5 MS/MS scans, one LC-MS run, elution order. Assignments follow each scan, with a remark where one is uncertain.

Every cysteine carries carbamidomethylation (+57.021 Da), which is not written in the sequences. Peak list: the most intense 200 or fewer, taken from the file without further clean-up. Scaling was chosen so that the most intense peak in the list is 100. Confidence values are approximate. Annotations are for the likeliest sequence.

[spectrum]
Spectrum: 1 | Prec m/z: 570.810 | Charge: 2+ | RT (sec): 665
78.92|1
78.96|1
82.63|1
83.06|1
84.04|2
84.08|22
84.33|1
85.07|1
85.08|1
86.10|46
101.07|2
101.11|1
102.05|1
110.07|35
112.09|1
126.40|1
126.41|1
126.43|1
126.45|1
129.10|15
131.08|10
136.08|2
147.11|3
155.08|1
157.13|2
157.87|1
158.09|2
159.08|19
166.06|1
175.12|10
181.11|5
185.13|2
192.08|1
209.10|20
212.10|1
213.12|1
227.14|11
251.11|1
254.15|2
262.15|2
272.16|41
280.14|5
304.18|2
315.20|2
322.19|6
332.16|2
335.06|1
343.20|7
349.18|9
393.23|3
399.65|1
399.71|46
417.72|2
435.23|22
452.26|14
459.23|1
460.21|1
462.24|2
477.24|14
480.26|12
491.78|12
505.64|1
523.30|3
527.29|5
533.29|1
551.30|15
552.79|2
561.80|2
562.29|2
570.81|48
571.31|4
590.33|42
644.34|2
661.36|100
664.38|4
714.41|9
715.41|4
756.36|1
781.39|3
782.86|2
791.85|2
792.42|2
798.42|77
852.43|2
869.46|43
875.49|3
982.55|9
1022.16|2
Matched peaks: no assignments
Sequence: unassigned

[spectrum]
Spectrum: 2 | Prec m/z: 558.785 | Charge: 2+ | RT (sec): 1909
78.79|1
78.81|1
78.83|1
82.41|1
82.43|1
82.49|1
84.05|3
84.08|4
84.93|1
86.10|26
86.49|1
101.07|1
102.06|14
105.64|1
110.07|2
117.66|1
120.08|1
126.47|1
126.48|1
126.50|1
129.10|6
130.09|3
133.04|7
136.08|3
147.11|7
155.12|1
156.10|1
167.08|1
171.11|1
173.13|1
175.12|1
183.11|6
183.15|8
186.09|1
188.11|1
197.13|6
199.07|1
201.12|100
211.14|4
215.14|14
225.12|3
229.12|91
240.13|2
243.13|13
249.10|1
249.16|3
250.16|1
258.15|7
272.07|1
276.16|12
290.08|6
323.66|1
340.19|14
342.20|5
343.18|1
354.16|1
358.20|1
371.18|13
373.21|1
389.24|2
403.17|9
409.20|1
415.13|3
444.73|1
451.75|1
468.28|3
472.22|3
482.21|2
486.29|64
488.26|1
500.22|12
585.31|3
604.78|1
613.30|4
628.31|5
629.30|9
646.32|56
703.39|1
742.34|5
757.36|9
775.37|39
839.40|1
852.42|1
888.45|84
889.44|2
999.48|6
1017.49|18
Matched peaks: no assignments
Sequence: not identified

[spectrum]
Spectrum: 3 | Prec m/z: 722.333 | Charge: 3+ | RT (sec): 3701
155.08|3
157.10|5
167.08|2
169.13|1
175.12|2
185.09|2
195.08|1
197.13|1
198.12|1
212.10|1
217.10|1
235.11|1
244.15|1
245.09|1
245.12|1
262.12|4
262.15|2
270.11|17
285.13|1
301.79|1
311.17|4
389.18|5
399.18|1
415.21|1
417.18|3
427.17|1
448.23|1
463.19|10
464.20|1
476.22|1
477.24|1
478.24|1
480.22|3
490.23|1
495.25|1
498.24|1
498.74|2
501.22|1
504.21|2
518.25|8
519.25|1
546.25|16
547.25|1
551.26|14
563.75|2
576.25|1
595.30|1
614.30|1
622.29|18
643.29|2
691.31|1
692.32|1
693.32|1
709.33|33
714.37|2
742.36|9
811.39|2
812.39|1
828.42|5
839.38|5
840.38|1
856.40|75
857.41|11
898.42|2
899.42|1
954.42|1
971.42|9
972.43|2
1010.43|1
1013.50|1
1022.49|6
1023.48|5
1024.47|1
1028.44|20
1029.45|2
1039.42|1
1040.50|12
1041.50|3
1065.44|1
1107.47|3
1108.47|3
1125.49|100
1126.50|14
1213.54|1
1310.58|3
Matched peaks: no assignments
Sequence: no confident match

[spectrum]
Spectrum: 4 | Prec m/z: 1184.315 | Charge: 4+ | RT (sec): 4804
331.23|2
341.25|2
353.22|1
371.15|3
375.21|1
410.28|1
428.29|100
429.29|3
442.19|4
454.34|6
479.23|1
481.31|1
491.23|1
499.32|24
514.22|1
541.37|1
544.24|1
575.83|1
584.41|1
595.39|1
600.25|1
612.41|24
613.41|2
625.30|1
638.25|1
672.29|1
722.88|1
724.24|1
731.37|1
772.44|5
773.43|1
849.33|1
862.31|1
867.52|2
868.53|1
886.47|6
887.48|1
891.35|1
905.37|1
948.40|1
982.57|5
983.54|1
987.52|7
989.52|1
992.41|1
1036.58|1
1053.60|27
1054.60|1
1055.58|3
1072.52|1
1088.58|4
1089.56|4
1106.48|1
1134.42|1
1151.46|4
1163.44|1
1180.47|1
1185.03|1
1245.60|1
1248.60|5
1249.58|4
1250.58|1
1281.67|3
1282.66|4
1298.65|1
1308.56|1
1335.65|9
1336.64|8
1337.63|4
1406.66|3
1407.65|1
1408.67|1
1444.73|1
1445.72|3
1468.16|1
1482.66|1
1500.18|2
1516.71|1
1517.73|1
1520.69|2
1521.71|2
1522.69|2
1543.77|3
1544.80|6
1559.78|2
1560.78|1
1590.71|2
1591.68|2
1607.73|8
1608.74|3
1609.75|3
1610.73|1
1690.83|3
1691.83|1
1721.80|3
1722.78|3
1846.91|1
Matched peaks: no assignments
Sequence: none found

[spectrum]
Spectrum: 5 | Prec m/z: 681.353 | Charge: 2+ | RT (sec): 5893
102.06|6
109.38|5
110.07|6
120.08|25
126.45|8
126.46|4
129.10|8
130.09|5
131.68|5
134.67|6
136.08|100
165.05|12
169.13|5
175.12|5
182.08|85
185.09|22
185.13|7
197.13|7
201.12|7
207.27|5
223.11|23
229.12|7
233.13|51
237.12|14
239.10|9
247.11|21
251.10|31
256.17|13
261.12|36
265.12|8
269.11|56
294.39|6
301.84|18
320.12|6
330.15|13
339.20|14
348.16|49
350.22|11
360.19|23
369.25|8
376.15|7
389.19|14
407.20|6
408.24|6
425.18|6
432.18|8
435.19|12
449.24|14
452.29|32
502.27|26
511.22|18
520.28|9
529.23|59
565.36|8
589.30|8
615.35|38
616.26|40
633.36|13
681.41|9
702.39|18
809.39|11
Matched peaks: no assignments
Sequence: no confident match

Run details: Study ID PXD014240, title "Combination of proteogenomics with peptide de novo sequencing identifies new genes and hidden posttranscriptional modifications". The sample was taken from Sordaria macrospora. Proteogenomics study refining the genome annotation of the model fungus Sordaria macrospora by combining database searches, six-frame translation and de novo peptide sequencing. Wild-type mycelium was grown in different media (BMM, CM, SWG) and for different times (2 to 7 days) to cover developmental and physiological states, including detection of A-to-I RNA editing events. Recorded for this sample: strain: R19027 (wild type); genotype: wild type; genome: PRJNA391581; material: mycelium; time: 7 days; medium: BMM liquid medium; method: trypsin digestion, pH 8. Protein digestion was performed with trypsin.